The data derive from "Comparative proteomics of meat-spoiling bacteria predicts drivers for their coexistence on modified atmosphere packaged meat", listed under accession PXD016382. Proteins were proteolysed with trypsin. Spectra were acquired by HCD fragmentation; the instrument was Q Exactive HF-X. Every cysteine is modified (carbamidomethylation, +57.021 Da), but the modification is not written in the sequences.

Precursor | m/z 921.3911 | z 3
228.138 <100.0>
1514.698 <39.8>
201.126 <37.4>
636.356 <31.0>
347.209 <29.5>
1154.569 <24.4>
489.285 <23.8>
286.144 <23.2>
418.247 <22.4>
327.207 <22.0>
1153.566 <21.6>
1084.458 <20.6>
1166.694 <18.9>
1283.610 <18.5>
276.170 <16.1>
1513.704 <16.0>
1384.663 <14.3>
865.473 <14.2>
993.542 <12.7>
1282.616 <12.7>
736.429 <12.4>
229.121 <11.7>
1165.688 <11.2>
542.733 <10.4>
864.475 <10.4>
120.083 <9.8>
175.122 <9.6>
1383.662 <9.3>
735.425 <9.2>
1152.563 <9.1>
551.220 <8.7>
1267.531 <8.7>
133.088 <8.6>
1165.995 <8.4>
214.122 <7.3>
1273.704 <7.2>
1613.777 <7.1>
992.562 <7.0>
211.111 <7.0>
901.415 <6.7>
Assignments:
551.220  y4
1084.458  y8
542.733  y8^2
1267.531  y21^2
229.121  b2 +DL
286.144  b3 +G
211.111  b2-18
201.126  a2
120.083  imm. F
Top candidate: DLGFCSVCGHITDTDPCYICEDK (60%)